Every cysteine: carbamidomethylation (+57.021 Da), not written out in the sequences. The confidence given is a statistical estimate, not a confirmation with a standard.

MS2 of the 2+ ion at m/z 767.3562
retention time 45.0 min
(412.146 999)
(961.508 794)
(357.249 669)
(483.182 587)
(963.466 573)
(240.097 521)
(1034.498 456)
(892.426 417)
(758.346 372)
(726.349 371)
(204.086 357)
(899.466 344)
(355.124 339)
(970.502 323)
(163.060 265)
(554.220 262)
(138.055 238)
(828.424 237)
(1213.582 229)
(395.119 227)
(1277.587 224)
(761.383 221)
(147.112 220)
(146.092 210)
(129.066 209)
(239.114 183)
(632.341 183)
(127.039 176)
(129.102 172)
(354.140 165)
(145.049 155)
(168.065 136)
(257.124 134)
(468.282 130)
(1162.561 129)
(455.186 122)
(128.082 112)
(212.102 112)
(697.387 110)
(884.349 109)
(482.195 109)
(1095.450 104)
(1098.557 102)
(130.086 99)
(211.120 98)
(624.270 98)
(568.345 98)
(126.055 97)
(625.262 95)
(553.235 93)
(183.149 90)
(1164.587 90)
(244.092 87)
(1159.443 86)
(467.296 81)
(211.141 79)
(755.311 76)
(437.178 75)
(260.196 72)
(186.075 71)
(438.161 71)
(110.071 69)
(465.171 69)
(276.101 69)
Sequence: QQDGAAAMEM[Oxidation]QPLK
Match confidence: 99%
Calculated mass: 1532.6963 Da
Bonds covered: 10 of 13
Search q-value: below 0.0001
Protein: Plasma membrane calcium-transporting ATPase 2 (Atp2b2, Q9R0K7)
Location: 305-318
Organism: Mus musculus
Stretches of unproven order: G4-A5, M10-Q11
Peak labels: b4-NH3 at 412.146 | y3 at 357.249 | b5-NH3 at 483.182 | y8 at 963.466 | b2-NH3 at 240.097 | y9 at 1034.498 | y7 at 892.426 | p-H2O++ at 758.346 | y8-CH4SO at 899.466 | b3-NH3 at 355.124 | y9-CH4SO at 970.502 | b6-NH3 at 554.220 | y7-CH4SO at 828.424 | y12-CH4SO at 1213.582 | y12 at 1277.587 | y6 at 761.383 | y1 at 147.112 | GA internal at 129.066 | b2-H2O at 239.114 | y5 at 632.341 | y1-H2O at 129.102 | b3-H2O at 354.140 | b2 at 257.124 | y4-NH3 at 468.282 | y11 at 1162.561 | y6-CH4SO at 697.387 | b9-H2O at 884.349 | b5-H2O at 482.195 | y11-CH4SO at 1098.557 | y1-NH3 at 130.086 | b7-H2O at 624.270 | y5-CH4SO at 568.345 | b7-NH3 at 625.262 | b6-H2O at 553.235 | QD internal at 244.092 | b11-H2O at 1159.443 | y4-H2O at 467.296 | b8-H2O at 755.311 | y2 at 260.196 | M[Oxidation]Q internal at 276.101

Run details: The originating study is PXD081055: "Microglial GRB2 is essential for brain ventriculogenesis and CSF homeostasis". Organism of origin: Mus musculus. The study asks how loss of the adaptor protein GRB2 in microglia affects brain development and cerebrospinal fluid homeostasis. Whole brains from control (Grb2 fl/fl) mice and hydrocephalic mice with microglia-specific Grb2 deletion (Cx3cr1-Cre Grb2 fl/fl) were compared by label-free proteomics. Sample details: material: whole brain; genotype: wild type (Grb2 fl/fl control). Enzymatic digestion was performed using trypsin. The instrument was Q Exactive Plus, and the fragmentation method was HCD.